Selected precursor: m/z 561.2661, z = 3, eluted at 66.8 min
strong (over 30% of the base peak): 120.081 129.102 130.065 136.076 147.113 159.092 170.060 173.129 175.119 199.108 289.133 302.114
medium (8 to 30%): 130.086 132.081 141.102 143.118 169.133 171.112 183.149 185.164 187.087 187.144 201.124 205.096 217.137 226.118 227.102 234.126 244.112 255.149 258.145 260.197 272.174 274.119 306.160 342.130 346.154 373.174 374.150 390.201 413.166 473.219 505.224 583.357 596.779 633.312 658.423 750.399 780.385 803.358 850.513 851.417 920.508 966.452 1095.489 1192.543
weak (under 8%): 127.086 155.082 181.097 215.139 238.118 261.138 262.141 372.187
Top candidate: WFGVPEDAFKDQDK
Probability: 0.99
Modified residues: none | Precursor mass error: -1.1 ppm | Intensity explained: 43% | Bond coverage: 10 of 13 | Taxon: Treponema denticola | Observed mass: 1680.776 Da | Stretches of unproven order: W1-V4
Fragment annotation:
147.113	y1
262.141	y2
390.201	y3
505.224	y4
633.312	y5
780.385	y6
851.417	y7
966.452	y8
1095.489	y9
1192.543	y10
596.779	y10^2+
129.102	y1-18
130.086	y1-17
372.187	y3-18
373.174	y3-17
187.087	y3-17^2+
244.112	y4-18^2+
306.160	a2
342.130	internal-PED
413.166	internal-PEDA
120.081	Imm-F
159.092	Imm-W

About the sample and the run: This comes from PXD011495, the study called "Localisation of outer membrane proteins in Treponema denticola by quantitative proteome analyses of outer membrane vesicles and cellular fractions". Sample origin: Treponema denticola ATCC 35405. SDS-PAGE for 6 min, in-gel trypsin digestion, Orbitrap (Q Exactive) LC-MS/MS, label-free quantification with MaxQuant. The sample: strain: ATCC 35405. Proteins were subjected to digestion with trypsin. Instrument = Q Exactive.